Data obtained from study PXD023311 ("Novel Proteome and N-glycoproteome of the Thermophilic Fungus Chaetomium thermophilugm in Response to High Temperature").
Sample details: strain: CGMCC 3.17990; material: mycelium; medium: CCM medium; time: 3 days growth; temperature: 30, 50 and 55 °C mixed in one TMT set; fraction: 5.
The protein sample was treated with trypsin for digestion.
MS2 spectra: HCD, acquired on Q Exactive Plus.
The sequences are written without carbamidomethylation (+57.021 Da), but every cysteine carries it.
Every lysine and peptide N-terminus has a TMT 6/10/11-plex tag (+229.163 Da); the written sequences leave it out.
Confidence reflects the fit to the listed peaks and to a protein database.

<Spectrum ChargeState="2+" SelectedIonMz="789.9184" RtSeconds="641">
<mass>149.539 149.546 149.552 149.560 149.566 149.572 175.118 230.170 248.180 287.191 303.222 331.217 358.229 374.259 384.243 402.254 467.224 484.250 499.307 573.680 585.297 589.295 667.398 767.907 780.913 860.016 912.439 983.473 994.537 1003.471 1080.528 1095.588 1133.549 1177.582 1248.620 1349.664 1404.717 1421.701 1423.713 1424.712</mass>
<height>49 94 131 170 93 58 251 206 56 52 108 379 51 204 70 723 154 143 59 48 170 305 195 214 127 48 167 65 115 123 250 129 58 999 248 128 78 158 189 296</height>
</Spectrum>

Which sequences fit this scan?
TAPPAPTETPPDR
Probability correct: 0.99

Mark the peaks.
y1+ = 175.118, intact tag = 230.170, a1+ = 303.222, b1+ = 331.217, a2+ = 374.259, b2-H2O+ = 384.243, b2+ = 402.254, y4-NH3+ = 467.224, y4+ = 484.250, b3+ = 499.307, y5+ = 585.297, y11++ = 589.295, b5+ = 667.398, prec-H2O++ = 780.913, y8+ = 912.439, y9+ = 983.473, b8+ = 994.537, y10+ = 1080.528, b9+ = 1095.588, y11+ = 1177.582, y12+ = 1248.620, b12+ = 1404.717

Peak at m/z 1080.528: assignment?
m/z 1080.528 represents y10+, namely the last 10 residues (PAPTETPPDR), charge 1+.

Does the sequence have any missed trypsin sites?
None.

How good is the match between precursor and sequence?
Theoretical m/z = 789.9199, thus error = -1.9 ppm.